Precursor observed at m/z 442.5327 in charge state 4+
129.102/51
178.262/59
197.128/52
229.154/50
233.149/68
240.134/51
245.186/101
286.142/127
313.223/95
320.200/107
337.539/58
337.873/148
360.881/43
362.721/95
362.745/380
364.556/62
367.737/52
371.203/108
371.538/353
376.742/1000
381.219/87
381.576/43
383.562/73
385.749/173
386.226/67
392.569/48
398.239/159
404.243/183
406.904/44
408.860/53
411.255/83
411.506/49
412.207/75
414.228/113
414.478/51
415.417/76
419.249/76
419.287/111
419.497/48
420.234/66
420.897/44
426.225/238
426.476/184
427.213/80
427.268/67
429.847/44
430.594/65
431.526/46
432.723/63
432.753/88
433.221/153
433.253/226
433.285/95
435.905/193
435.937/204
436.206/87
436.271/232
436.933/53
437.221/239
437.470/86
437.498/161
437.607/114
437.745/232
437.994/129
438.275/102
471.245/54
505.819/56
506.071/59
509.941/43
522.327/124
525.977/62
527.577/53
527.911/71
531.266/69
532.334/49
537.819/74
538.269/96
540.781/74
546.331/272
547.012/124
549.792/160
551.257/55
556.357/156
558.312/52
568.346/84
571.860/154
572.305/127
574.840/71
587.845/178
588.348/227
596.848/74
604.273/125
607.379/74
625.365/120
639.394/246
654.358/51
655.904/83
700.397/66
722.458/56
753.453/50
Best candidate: KKVTPAVVIRQRKPF
Confidence in the match: fairly confident
Modifications: none | Calculated monoisotopic mass: 1766.1043 Da | Precursor error: -1.5 ppm | Bond coverage: 6 of 14 | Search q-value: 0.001 | Protein: Uncharacterized protein (CHLRE_04g211800v5, A8J9W0) | Peptide ends: one end was not made by the enzyme | Residues the ladder does not order: V3-T4, V8-F15
What each peak is:
129.102	b2^2
381.576	y9^3
437.607	y11^3
438.275	precursor-NH3^4
522.327	y8^2
547.012	y14^3
571.860	y9^2
607.379	y10^2
655.904	y11^2

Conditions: Source organism: Chlamydomonas reinhardtii. Recorded for this sample: run type: fraction series; strain: UTEX 90; material: whole-cell native extract; treatment: DSSO crosslinking (0.5 mM, 1 hour); extract: size exclusion chromatography fraction of native extract; fraction: SEC fraction 6. Peptides were generated by digestion with chymotrypsin. The instrument was Orbitrap Fusion Lumos, and the fragmentation method was CID.